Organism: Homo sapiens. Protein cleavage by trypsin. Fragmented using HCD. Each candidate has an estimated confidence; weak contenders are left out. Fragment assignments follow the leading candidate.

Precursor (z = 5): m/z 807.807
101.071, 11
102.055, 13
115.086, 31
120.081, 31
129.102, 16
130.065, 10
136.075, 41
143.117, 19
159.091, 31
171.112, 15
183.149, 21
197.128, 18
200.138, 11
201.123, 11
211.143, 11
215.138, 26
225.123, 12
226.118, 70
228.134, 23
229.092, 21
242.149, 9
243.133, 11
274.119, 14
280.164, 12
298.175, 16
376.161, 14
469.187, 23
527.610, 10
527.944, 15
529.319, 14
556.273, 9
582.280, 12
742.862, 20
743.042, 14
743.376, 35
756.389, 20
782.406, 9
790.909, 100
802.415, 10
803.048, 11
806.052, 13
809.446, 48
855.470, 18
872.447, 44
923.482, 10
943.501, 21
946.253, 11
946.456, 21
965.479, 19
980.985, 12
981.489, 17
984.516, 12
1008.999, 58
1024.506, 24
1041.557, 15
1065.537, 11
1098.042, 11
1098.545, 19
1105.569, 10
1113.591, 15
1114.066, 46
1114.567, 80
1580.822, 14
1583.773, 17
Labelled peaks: y7 = 855.470, y8 = 1041.557, y13 = 1580.822, y13++ = 790.909, y13+++ = 527.610, y14++ = 872.447, y15++ = 965.479, y16++ = 1008.999, y17++ = 1065.537, y18++ = 1114.066, y18+++ = 743.042, b2 = 243.133, b13++ = 742.862, b14 = 1583.773, y1-H2O = 129.102, y13-NH3++ = 782.406, b2-H2O = 225.123, b4-H2O = 469.187, b5-H2O = 582.280, a1 = 102.055, a2 = 215.138, internal-PL-CO = 183.149, internal-VP = 197.128, internal-NL-CO = 200.138, internal-LS = 201.123, internal-PL = 211.143, internal-PQ = 226.118, internal-NL = 228.134, internal-SW = 274.119, internal-PLS-H2O = 280.164, internal-PLS = 298.175, imm Q = 101.071, imm Y = 136.075, imm W = 159.091, y13+++ isotope = 527.944, y18+++ isotope = 743.376, y18++ isotope = 1114.567
Peptide matches:
#1 ELEDLEVDGQKVEVPQPLSWYPEELAWHTNLSRK: 90%
Mods: none
Elemental formula: C182H276N46O58
Calculated mass: 4034.0062 Da
Bond coverage: 11 of 33
Organism: Homo sapiens
Precursor neutral mass: 4033.999 Da
Order not fixed by the main ion series: E1-L2, E3-E13, P15-Q16, P22-A26, H28-K34